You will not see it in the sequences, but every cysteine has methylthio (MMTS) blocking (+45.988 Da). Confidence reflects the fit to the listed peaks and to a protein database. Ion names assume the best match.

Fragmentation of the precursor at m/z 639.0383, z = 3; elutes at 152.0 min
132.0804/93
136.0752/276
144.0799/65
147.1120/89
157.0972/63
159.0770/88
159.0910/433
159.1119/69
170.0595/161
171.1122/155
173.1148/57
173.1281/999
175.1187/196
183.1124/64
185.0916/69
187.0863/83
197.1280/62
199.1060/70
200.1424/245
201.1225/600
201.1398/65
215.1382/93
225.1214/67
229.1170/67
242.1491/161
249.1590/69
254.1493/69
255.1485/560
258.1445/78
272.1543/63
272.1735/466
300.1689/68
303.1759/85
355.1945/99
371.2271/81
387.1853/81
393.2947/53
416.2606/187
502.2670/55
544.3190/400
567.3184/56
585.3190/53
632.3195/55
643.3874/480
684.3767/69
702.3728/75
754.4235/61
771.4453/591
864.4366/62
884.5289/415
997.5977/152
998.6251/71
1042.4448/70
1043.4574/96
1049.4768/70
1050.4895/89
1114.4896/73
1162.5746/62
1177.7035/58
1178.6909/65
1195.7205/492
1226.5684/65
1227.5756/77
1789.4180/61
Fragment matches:
175.1187: y1
303.1759: y2
416.2606: y3
544.3190: y4
643.3874: y5
771.4453: y6
884.5289: y7
1195.7205: y10
201.1225: b2
371.2271: b4
754.4235: y6-NH3
1177.7035: y10-H2O
1178.6909: y10-NH3
183.1124: b2-H2O
254.1493: b3-H2O
173.1281: a2
171.1122: internal-VA
197.1280: internal-TI-H2O
199.1060: internal-PT
215.1382: internal-TI
242.1491: internal-LQ
Ranked matches:
  TVAVTTFPTILQVQIQR: 0.99
Molecular formula: C87H147N23O25
Monoisotopic mass: 1914.0938 Da
Mass error: -0.4 ppm
Bonds covered: 10 of 16
From protein: Ubiquitin carboxyl-terminal hydrolase 2 (UBP2, Q01476)
Residues: 1037-1053
Protein's organism: Saccharomyces cerevisiae
Neutral mass: 1914.093 Da
Residues whose order the peaks leave open: T1-V2, A3-V4, T5-F7, P8-I10

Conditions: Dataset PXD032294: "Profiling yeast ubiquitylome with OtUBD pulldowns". The sample analysed here came from Saccharomyces cerevisiae. Recorded for this sample: material: whole cell lysate, affinity pulldown eluate; medium: YPD; time: mid-exponential phase. Digestion enzyme: trypsin. Instrument = Q Exactive.